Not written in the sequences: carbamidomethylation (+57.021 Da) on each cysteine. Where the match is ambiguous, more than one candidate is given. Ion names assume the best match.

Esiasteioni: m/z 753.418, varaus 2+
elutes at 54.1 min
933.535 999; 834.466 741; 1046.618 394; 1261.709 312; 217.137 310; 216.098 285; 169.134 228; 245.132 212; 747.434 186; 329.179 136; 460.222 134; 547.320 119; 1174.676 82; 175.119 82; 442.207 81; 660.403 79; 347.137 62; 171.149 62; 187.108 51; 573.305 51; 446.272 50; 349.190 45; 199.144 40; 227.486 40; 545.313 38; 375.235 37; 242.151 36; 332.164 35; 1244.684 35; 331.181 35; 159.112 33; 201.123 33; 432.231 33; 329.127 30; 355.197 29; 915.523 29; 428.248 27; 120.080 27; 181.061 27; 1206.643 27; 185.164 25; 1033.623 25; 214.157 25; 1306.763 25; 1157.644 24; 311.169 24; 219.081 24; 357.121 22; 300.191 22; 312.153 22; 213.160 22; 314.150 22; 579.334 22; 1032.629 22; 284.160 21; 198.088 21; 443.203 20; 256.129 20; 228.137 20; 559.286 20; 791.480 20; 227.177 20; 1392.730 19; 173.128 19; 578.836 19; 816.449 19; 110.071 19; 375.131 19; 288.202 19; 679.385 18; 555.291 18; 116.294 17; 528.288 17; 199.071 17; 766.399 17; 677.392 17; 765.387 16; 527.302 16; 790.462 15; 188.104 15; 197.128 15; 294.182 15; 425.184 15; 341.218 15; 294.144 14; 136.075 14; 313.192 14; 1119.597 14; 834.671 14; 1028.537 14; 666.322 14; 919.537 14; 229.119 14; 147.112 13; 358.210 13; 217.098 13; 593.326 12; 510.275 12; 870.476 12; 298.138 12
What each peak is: 159.11: int(VS-28); 173.13: int(SI-28); 175.12: y1; 185.16: int(IV-28); 187.11: int(VS); 188.10: int(SQ-28); 198.09: int(SQ-18); 201.12: int(SI); 213.16: int(IV); 214.16: int(QI-28); 216.10: int(SQ); 217.10: int(SQ) isotope; 217.14: a2; 219.08: int(MS); 242.15: int(QI); 245.13: b2; 288.20: y2; 300.19: int(IVS); 311.17: int(SQI-18); 314.15: b3-18; 329.13: int(MSQ-18); 329.18: int(SQI); 332.16: b3; 341.22: int(QIV); 347.14: int(MSQ); 358.21: y3-17; 375.24: y3; 428.25: int(SQIV); 442.21: b4-18; 446.27: y4; 460.22: b4; 545.31: a5; 547.32: y5; 555.29: b5-18; 573.31: b5; 578.84: y11-18^2; 579.33: y11-17^2; 660.40: y6; 747.43: y7; 816.45: y8-18; 834.47: y8; 915.52: y9-18; 933.54: y9; 1046.62: y10; 1157.64: y11-17; 1174.68: y11; 1244.68: y12-17; 1261.71: y12
Candidate: LMSQIVSSITASLR
Conf.: 0.99
Theoretical neutral mass: 1504.8283 Da
Share of listed intensity explained: 80%
Cleavages seen: 12 of 13
Observed mass: 1504.821 Da
Order not shown by the fragments: L1-M2

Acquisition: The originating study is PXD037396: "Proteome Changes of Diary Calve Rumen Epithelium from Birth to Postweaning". The material is from Bos taurus. Sample conditions: strain: Holstein; material: rumen epithelium. The peptides come from proteins digested with trypsin. Spectra from Q Exactive HF, fragmentation method HCD.